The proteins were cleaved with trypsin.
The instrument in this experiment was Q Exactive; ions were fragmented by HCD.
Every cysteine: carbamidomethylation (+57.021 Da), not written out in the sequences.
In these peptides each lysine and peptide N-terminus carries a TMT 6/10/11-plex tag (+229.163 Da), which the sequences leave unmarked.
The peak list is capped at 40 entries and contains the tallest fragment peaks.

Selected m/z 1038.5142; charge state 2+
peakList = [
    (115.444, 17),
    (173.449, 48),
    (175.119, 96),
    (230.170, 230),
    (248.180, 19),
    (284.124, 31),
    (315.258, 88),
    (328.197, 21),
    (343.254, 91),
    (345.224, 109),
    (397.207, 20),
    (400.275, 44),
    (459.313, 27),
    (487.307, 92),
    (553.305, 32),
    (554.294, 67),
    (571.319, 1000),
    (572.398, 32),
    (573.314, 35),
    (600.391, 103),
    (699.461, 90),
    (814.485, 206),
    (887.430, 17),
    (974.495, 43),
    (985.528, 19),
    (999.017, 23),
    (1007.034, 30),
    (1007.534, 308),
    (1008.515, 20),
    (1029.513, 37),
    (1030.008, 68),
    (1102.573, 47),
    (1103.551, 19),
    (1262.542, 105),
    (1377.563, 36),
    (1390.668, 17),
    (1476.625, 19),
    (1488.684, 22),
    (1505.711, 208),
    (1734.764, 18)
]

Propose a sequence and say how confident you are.
IGSLVDCQSSNDPEGLR (almost certain)

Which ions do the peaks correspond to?
175.119 = y1; 345.224 = y3; 571.319 = y5; 1262.542 = y11; 1377.563 = y12; 1476.625 = y13; 343.254 = b1; 400.275 = b2; 487.307 = b3; 600.391 = b4; 699.461 = b5; 814.485 = b6; 1102.573 = b8; 1505.711 = b12; 328.197 = y3-NH3; 553.305 = y5-H2O; 554.294 = y5-NH3; 1488.684 = b12-NH3; 315.258 = a1; 459.313 = a3; 572.398 = a4; 1029.513 = prec-H2O^2+; 1030.008 = prec-NH3^2+; 284.124 = int. PEG; 397.207 = int. PEGL; 230.170 = intact tag

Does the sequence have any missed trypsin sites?
No missed sites.

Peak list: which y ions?
y1, y3, y5, y11, y12 and y13.

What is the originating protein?
Protein mago nashi homolog (MAGO, O23676), residues 108 to 124 (shared; other genes: 1).